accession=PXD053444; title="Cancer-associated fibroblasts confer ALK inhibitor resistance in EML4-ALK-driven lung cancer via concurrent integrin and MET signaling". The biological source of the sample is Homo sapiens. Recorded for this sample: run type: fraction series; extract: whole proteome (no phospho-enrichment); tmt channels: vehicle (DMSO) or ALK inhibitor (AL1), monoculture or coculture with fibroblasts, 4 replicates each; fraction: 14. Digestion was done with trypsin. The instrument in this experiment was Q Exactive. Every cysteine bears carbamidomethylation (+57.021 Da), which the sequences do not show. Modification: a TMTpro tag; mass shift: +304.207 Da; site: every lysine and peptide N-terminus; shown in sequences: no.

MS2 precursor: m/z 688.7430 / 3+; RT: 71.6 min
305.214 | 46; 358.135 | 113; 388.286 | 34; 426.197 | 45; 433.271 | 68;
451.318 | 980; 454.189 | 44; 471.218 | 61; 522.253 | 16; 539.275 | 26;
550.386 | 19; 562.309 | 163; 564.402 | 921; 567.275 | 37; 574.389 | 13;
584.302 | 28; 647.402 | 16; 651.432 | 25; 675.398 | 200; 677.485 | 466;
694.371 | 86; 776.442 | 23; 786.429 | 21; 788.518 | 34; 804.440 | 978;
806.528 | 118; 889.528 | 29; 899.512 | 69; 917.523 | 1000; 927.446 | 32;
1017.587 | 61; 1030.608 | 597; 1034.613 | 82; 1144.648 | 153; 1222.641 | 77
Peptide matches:
1) QELELLNNELLK: confident
PTMs: only the fixed ones
Chemical formula: C80[13C]14H160N18[15N]4O28
Calculated monoisotopic mass: 2063.2124 Da
Matched intensity: 93%
Protein match: Angiopoietin-related protein 2 (ANGPTL2, Q9UKU9)
Location: 87-98
Fragment annotation: {"917.523": "b5", "451.318": "y1", "804.440": "b4", "564.402": "y2", "1030.608": "b6", "677.485": "y3", "675.398": "b3", "562.309": "b2", "1144.648": "b7", "806.528": "y4", "358.135": "int. NNE", "1034.613": "y6", "899.512": "b5-H2O", "433.271": "b1", "1017.587": "y6-NH3", "471.218": "int. LNNE", "305.214": "intact tag", "788.518": "y4-H2O", "889.528": "a5", "776.442": "a4", "786.429": "b4-H2O", "647.402": "a3"}